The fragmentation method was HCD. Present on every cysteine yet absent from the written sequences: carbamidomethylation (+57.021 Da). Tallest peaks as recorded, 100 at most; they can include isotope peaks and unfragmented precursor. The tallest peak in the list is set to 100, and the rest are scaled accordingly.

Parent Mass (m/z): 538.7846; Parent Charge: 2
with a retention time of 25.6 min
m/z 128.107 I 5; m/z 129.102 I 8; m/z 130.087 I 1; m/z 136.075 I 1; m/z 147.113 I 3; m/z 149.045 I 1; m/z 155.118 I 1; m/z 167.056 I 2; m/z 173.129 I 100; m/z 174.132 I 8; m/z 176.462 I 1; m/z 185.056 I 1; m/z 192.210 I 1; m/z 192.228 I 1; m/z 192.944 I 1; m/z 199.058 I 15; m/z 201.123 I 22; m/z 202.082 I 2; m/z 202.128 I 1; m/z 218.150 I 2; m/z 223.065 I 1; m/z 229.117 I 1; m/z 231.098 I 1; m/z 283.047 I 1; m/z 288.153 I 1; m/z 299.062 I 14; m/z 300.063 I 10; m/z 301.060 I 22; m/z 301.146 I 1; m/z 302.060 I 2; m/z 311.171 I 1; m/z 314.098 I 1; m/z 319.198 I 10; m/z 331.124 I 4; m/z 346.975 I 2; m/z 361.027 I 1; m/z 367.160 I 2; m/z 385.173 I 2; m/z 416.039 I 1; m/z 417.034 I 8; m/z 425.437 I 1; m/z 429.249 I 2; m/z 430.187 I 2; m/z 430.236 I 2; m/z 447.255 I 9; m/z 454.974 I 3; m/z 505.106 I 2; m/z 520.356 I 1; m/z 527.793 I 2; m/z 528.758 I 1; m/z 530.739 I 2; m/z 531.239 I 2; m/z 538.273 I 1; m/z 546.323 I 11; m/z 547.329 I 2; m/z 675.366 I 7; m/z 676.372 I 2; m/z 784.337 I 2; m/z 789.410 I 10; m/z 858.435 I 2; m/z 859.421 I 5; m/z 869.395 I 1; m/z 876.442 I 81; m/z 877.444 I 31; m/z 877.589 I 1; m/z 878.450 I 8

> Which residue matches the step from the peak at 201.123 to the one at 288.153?
Delta = 87.030; match: serine (S) (residue mass 87.032).

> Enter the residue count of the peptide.
Length: 10 residues.

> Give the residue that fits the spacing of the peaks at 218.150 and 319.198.
With a residue mass of 101.048, threonine (T) matches the gap of 101.048.

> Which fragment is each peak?
129.102,y1-H2O
130.087,y1-NH3
147.113,y1
173.129,a2
174.132,a2 M+1
201.123,b2
202.082,int(SN)
202.128,b2 M+1
218.150,y2
229.117,int(EV)
288.153,b3
319.198,y3
331.124,int(SNE)
385.173,b4-NH3
429.249,y4-H2O
447.255,y4
531.239,b5
546.323,y5
547.329,y5 M+1
675.366,y6
676.372,y6 M+1
789.410,y7
858.435,y8-H2O
859.421,b8
876.442,y8
877.444,y8 M+1
878.450,y8 M+2

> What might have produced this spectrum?
1. TVSNEVQTAK: confident

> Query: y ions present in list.
y1, y2, y3, y4, y5, y6, y7 and y8.

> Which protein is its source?
F-actin-capping protein subunit alpha-2 (CAPZA2, P47755), residues 217 to 226.